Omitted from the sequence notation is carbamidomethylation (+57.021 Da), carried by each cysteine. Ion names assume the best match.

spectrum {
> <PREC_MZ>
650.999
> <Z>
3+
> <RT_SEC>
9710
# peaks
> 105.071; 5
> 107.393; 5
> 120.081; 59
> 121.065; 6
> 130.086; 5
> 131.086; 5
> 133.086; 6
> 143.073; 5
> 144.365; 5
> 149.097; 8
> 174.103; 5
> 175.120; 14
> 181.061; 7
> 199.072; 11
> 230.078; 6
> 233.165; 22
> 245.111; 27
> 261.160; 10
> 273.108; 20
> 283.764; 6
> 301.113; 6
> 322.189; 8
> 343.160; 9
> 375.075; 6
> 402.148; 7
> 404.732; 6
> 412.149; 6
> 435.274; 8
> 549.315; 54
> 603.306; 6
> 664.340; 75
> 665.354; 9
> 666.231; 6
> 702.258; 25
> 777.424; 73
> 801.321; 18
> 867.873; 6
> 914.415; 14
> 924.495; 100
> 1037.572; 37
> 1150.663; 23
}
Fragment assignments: none made
Peptide call: no confident match
Precursor neutral mass: 1949.975 Da

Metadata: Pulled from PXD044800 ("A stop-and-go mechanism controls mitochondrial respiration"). Sample source (organism): Saccharomyces cerevisiae. Sample details: material: mitochondria. Enzyme used for proteolysis: trypsin. The mass spectrometer was Orbitrap Exploris 480.